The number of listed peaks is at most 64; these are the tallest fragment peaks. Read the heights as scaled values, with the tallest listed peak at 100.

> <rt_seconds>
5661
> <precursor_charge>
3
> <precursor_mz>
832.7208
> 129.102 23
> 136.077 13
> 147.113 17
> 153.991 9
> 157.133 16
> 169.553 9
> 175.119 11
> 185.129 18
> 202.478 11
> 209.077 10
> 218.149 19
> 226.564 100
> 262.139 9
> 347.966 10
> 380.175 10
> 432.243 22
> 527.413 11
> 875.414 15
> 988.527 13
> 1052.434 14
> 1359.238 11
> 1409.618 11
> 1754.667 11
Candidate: LGAIMGSGGMIVLDEDDC[Carbamidomethyl]MVDVAK (very likely, 90%)
Elemental formula: C103H174N26O37S4
Monoisotopic mass: 2495.1416 Da
Protein: NADH-quinone oxidoreductase subunit NuoF (CBS1_03035, A0ABX5QRD5)
Species: Fervidobacterium changbaicum
Order not shown by the fragments: L1-M10, I11-V12, L13-E15, D16-V20, D21-V22
Interpreted peaks:
147.11 → y1+
218.15 → y2+
432.24 → y4+
1052.43 → y9+
1409.62 → y12+
875.41 → b10+
129.10 → y1-H2O+

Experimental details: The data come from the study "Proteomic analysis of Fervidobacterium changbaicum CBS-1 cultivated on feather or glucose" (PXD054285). In terms of species, the sample is from Fervidobacterium changbaicum. The sample: strain: CBS-1; genome: CP026721. Enzyme: trypsin. Acquisition instrument: Orbitrap Exploris 480.